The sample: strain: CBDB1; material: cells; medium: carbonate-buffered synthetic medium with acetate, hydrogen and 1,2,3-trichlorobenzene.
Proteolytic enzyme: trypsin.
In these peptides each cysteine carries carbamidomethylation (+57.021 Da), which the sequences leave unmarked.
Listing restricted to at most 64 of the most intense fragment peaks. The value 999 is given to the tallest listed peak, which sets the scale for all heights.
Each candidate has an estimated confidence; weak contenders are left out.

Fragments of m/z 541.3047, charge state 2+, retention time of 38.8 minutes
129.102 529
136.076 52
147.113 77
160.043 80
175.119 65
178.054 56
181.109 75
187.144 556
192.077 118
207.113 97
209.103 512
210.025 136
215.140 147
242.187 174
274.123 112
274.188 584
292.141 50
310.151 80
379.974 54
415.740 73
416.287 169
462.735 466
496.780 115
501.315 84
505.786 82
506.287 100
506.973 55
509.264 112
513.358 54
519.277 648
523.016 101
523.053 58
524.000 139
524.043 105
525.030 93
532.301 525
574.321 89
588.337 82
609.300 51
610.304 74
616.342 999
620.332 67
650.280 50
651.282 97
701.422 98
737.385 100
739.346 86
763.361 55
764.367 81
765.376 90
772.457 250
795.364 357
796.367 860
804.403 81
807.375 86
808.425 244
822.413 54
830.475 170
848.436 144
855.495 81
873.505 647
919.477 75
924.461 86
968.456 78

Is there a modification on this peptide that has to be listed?
No, none.

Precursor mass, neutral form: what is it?
By the relation M = (m/z − 1.00728) × 2, M is 1080.595 Da.

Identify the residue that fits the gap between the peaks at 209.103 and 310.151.
That is a gap of 101.048, so it matches threonine (T) (residue mass 101.048).

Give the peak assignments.
147.11 [y1 +K]; 416.29 [y4 +VGI]; 588.34 [y6 +GD]; 701.42 [y7 +L]; 772.46 [y8 +A]; 873.51 [y9 +T]; 505.79 [y10^2+ +H]; 209.10 [b2 +AH]; 310.15 [b3 +T]; 822.41 [b9]; 129.10 [y1-H2O]; 242.19 [y2-H2O]; 855.50 [y9-H2O]; 496.78 [y10-H2O^2+]; 292.14 [b3-H2O]; 804.40 [b9-H2O]; 181.11 [a2]; 532.30 [precursor-H2O^2+]; 506.29 [y10^2+ isotope]

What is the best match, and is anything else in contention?
AHTALGDVGIK
Estimated probability: 0.99

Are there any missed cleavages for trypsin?
Missed cleavages: none.

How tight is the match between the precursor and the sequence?
Taking 541.3037 as the calculated m/z, the error equals +1.9 ppm.

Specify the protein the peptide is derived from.
Small ribosomal subunit protein uS3 (rpsC, Q3ZZL8), residues 189 to 199.

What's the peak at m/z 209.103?
Ion b2 is the peak at m/z 209.103: the first 2 residues (AH), charge 1+.